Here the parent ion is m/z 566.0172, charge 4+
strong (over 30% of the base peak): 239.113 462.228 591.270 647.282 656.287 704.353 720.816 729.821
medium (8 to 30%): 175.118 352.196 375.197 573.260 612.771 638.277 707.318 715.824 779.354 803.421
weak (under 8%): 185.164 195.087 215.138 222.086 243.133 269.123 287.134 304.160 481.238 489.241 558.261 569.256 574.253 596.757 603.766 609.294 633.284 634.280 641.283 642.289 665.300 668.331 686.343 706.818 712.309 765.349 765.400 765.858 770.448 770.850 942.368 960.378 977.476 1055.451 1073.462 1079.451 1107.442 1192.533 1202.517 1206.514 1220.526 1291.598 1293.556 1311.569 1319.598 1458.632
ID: THIEQRPDC(+57.02)SSFVIESAER - very high, 99%
Modified residues: carbamidomethylation on C9 | Molecular formula: C94H149N29O34S | Matched intensity: 78% | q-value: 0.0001 | Protein: Myosin-binding protein C, fast-type (Mybpc2, Q5XKE0) | Protein positions: 587-605 | Taxon: Mus musculus | Measured neutral mass: 2260.040 Da | Residues the ladder does not order: T1-H2, P7-D8
Peak assignments:
y1	175.118
internal-IE-CO	215.138
b2	239.113
internal-IE	243.133
y2-NH3	287.134
y2	304.160
b3	352.196
y3	375.197
y4	462.228
b4	481.238
b8 2+	489.241
b9 2+	569.256
y5-H2O	573.260
y5	591.270
b10-H2O 2+	603.766
b5	609.294
b10 2+	612.771
y11-NH3 2+	634.280
b11-H2O 2+	647.282
b11 2+	656.287
y6-H2O	686.343
y6	704.353
b12-H2O 2+	720.816
b12 2+	729.821
b6	765.400
b13 2+	779.354
y7	803.421
b8	977.476
b11-H2O	1293.556
b11	1311.569
b12	1458.632

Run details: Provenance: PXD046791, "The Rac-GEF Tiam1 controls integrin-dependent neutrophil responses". Organism(s): Mus musculus. The sample: material: neutrophils; treatment: fMLP; bait GST-Rac1-G15A; extract: GST-Rac1-G15A pull-down, high-pH reversed-phase fractions. The sample was digested using trypsin. Fragment spectra were generated by HCD and measured on Orbitrap Fusion Lumos.